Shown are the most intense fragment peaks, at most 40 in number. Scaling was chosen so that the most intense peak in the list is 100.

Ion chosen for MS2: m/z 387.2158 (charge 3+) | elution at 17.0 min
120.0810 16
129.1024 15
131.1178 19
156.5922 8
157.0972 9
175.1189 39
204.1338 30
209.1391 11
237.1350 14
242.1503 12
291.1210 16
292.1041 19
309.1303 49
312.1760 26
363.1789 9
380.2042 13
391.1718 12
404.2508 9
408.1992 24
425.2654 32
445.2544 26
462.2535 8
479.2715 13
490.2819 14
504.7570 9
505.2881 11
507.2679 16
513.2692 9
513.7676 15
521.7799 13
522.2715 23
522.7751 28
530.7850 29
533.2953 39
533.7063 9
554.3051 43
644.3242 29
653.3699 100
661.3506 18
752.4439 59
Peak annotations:
| m/z | ion |
|---|---|
| 175.1189 | y1 +R |
| 312.1760 | y2 +H |
| 156.5922 | y2 2+ |
| 425.2654 | y3 +L |
| 554.3051 | y4 +E |
| 653.3699 | y5 +V |
| 752.4439 | y6 +V |
| 445.2544 | y7 2+ +H |
| 530.7850 | y9 2+ +GN |
| 157.0972 | b2 +VG |
| 408.1992 | b4 +NH |
| 507.2679 | b5 +V |
| 521.7799 | y9-H2O 2+ |
| 522.2715 | y9-NH3 2+ |
| 391.1718 | b4-NH3 |
| 129.1024 | a2 |
| 380.2042 | a4 |
| 479.2715 | a5 |
| 209.1391 | HV-CO internal |
| 237.1350 | HV internal |
| 309.1303 | GNH internal |
| 522.7751 | y9-NH3 2+ isotope |
Proposed sequence: VGNHVVELHR
How sure: firm
Also possible: none in contention
Modified residues: none; Elemental formula: C50H82N18O14; Bond coverage: 9 of 9; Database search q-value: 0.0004; Protein match: Ribosomal small subunit pseudouridine synthase A (rsuA, P0AA45); Organism: Escherichia coli; Residues the ladder does not order: none

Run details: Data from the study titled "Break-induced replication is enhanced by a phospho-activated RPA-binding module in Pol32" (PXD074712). The study covers Escherichia coli and Saccharomyces cerevisiae. Recorded for this sample: material: recombinant Trx-Pol32 RBM (aa 248-264) fusion protein expressed in E. coli; treatment: in vitro kinase reaction with TAP-tagged Cdc5. Digestion: trypsin. Acquired on Orbitrap Exploris 480 with HCD.